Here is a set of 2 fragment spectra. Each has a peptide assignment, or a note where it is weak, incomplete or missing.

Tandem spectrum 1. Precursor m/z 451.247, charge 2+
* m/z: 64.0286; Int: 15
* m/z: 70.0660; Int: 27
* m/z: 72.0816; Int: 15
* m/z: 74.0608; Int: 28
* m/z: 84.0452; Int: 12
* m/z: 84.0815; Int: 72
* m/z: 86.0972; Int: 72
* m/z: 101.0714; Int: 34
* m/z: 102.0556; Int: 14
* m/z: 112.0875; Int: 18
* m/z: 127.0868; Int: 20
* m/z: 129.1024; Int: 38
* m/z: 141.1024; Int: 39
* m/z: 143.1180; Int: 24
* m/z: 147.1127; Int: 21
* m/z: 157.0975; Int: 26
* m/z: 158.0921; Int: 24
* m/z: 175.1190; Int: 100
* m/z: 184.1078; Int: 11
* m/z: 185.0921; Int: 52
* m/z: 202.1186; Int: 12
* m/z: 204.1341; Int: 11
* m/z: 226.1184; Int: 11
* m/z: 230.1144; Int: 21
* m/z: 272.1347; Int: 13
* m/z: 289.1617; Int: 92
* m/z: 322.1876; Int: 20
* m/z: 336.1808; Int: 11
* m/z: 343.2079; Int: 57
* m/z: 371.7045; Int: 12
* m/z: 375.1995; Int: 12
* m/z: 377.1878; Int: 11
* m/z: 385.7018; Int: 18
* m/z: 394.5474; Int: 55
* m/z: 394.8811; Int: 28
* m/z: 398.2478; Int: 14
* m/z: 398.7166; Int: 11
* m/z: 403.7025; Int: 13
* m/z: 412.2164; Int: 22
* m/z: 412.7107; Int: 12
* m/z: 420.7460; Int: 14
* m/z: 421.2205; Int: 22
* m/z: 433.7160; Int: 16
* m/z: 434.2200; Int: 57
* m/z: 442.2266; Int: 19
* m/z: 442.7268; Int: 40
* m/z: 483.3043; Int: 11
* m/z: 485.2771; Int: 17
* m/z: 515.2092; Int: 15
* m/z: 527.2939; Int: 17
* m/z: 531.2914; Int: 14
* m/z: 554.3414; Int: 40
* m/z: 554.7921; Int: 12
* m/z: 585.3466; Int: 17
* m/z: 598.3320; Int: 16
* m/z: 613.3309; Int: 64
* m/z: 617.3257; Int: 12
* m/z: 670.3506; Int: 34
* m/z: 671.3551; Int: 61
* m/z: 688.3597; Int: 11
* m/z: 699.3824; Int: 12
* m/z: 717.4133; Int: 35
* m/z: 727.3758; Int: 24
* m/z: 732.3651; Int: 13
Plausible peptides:
1. [+57.0215]-RAIEAER [moderate]
Marked peaks:
mz,ion
175.12,y1
375.20,y3
617.33,y5
688.36,y6
398.25,b3
527.29,b4
598.33,b5
727.38,b6
158.09,y1-NH3
670.35,y6-H2O
699.38,a6
84.05,imm. E-H2O
86.10,imm. L/I
102.06,imm. E
112.09,imm. R-NH3

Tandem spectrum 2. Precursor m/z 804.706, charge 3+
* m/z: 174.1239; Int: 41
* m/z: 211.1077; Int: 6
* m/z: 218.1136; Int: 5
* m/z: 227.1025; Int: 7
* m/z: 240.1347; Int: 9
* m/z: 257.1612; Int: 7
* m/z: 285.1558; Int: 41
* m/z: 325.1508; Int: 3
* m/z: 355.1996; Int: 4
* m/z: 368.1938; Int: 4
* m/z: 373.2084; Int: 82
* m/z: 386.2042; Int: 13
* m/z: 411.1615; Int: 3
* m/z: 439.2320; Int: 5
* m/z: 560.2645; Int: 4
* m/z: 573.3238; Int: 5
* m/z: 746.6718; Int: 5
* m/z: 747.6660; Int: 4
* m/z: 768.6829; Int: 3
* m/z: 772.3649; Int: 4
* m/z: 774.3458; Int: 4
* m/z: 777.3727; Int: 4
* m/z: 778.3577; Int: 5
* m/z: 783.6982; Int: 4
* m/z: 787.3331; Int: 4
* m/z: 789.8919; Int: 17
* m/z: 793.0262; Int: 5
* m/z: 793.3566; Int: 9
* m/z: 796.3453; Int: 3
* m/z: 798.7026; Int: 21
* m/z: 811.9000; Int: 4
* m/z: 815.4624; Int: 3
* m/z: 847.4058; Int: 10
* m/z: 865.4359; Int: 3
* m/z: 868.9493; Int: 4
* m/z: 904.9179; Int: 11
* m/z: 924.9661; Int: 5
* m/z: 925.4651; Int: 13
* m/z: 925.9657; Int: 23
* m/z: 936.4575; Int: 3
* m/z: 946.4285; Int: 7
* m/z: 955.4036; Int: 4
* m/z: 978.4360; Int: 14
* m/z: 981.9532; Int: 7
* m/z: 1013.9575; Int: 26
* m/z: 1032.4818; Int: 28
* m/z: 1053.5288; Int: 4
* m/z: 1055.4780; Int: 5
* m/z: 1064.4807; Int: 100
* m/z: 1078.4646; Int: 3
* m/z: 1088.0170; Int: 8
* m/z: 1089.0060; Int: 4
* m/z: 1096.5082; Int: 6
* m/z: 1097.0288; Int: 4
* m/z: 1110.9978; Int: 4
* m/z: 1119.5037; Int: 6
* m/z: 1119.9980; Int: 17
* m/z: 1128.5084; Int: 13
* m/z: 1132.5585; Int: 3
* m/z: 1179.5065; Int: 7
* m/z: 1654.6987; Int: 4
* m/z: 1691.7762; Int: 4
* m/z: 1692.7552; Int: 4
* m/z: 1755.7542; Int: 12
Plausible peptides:
1. [+57.0215]-VQTAM[+15.9949]DDGATRQEAYESIPEK [moderate]
Marked peaks:
mz,ion
373.21,y3
573.32,y5
865.44,y7
789.89,y14 2+
847.41,y15 2+
904.92,y16 2+
978.44,y17 2+
1013.96,y18 2+
1064.48,y19 2+
1128.51,y20 2+
285.16,b2
386.20,b3
774.35,b14 2+
355.20,y3-H2O
981.95,y18-CH4SO 2+
1032.48,y19-CH4SO 2+
1055.48,y19-H2O 2+
1096.51,y20-CH4SO 2+
1119.50,y20-H2O 2+
1120.00,y20-NH3 2+
368.19,b3-H2O
439.23,b4-H2O
955.40,b17-NH3 2+
257.16,a2
798.70,prec-H2O 3+
227.10,internal-PE

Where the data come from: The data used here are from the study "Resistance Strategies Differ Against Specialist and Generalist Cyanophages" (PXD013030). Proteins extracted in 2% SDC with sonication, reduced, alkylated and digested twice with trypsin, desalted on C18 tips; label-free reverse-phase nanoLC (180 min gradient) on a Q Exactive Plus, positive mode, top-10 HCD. The sample: organism: Synechococcus; treatment: cyanophage infection. The digestion used trypsin. Fragmentation was done with HCD.